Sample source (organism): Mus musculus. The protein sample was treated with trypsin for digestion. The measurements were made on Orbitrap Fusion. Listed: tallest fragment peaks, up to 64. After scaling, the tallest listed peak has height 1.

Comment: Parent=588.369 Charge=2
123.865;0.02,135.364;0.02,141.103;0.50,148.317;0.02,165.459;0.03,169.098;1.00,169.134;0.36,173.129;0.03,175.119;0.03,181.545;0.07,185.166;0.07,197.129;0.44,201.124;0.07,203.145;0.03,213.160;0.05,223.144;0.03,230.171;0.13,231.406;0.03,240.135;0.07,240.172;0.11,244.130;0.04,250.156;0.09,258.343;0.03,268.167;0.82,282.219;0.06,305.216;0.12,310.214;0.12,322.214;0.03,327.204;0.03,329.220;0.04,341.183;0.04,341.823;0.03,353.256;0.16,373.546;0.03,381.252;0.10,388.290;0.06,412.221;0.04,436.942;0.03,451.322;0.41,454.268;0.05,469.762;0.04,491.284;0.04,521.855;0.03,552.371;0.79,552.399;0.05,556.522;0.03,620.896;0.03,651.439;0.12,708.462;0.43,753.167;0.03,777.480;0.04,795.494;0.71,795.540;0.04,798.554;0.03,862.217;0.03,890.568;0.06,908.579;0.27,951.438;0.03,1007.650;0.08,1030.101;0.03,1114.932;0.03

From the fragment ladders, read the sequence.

The neutral mass is 1174.723 Da for the 2+ precursor at m/z 588.369.

y series read C-terminus first; origin at water plus a proton (19.018):
y1 451.322: +432.304 = K(+304.21)
y2 552.371: +101.049 = T
y3 651.439: +99.068 = V
y4 708.462: +57.023 = G
y5 795.494: +87.032 = S
y6 908.579: +113.085 = L/I
y7 1007.650: +99.071 = V
Delta (MH+ - last y): 168.08 = possibly A + P (order not shown)

The b-ion series, read from the N-terminus, with a start of 1.007 (one proton):
b2 169.098: +168.091 = possibly A + P (order not shown)
b3 268.167: +99.069 = V
b4 381.252: +113.085 = L/I

Sequence with mass gaps: {168.091}VLSGVTK(tmtpro). Any L could be I.

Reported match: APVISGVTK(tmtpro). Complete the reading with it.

The gap of 168.091 is AP, calculated 168.090.
Calculated mass 1174.725 Da; observed 1174.723 Da.

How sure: very strong
Ions assigned: 451.322 [y1], 552.371 [y2], 651.439 [y3], 708.462 [y4], 795.494 [y5], 908.579 [y6], 1007.650 [y7], 169.098 [b2], 268.167 [b3], 381.252 [b4], 777.480 [y5-H2O], 890.568 [y6-H2O], 250.156 [b3-H2O], 141.103 [a2], 240.172 [a3], 353.256 [a4], 169.134 [int PV-CO], 173.129 [int IS-CO], 185.166 [int VI-CO], 197.129 [int PV], 201.124 [int IS], 213.160 [int VI], 244.130 [int SGV], 310.214 [int PVI], 454.268 [int PVISG], 305.216 [tag ion]